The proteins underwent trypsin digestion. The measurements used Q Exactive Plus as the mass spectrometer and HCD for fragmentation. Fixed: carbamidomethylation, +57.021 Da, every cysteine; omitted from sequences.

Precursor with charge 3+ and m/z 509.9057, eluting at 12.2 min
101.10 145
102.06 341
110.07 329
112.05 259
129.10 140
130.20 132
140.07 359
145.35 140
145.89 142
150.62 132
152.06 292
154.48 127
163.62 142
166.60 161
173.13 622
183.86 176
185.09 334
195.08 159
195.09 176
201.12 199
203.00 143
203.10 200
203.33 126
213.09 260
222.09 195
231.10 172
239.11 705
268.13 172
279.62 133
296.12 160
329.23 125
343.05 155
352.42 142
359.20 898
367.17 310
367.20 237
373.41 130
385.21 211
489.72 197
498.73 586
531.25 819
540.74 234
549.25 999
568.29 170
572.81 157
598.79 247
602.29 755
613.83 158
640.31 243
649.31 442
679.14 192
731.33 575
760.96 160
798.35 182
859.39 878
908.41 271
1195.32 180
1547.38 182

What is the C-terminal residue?
The residue is arginine (R).

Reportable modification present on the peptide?
No modification to report.

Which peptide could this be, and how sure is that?
ETTVTHQEAGDSPR [0.99]

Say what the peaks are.
359.20 -> y3+; 531.25 -> y5+; 602.29 -> y6+; 731.33 -> y7+; 859.39 -> y8+; 498.73 -> y9++; 549.25 -> y10++; 598.79 -> y11++; 649.31 -> y12++; 231.10 -> b2+; 489.72 -> y9-H2O++; 540.74 -> y10-NH3++; 640.31 -> y12-H2O++; 213.09 -> b2-H2O+; 908.41 -> b8-H2O+; 102.06 -> a1+; 203.10 -> a2+; 173.13 -> int TV-CO; 185.09 -> int SP; 201.12 -> int TV; 239.11 -> int TH; 367.17 -> int THQ; 110.07 -> immonium H

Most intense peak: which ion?
Assignment for m/z 549.25: y10++, i.e. the last 10 residues (THQEAGDSPR), charge 2+.

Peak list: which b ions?
b2.

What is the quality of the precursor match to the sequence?
-0.6 ppm, based on a calculated m/z of 509.9060.